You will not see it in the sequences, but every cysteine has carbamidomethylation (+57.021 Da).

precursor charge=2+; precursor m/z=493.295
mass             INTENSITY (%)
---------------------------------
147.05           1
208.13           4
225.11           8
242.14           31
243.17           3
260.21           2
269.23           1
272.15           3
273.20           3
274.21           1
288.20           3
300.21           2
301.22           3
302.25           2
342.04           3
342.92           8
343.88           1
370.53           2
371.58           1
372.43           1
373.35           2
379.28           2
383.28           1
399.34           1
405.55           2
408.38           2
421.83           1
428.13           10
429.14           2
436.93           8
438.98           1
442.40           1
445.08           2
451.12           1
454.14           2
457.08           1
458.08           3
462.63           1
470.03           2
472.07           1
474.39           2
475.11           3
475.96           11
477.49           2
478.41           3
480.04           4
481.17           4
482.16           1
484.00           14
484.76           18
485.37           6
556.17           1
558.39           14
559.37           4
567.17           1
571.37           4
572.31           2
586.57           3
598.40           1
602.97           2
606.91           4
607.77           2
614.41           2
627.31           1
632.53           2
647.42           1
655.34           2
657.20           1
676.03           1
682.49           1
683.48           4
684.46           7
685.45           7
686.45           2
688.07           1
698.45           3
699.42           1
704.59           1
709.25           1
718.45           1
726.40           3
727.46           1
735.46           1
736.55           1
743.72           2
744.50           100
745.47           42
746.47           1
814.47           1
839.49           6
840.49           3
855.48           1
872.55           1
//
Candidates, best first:
1. LQWGQIIK (confidence 0.99)
PTMs: none
Theoretical neutral mass: 984.5757 Da
Matched intensity: 55%
Bonds covered: 6 of 7
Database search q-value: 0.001
Observed mass: 984.575 Da
Fragment annotation:
- y6, 744.50
- y6 13C, 745.47
- b2, 242.14
- y5, 558.39
- b3, 428.13
- b2-17, 225.11
- y7^2, 436.93
- b4, 485.37
- b7, 839.49
- y5 13C, 559.37
- b7 13C, 840.49
- a6, 698.45
- b6, 726.40
- y2, 260.21
- b3 13C, 429.14
- b6 13C, 727.46

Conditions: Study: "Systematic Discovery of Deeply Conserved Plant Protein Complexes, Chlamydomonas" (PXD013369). Organism of origin: Chlamydomonas reinhardtii. Conditions of this sample: run type: fraction series; strain: UTEX 2337 (cell wall-less); material: whole cells; extract: nuclear extract (CelLytic PN kit); method: size exclusion fractionation (BioSep-SEC-s4000), Orbitrap Fusion; fraction: 27. Protease used: trypsin. Fragment m/z values are accurate only to about 0.5.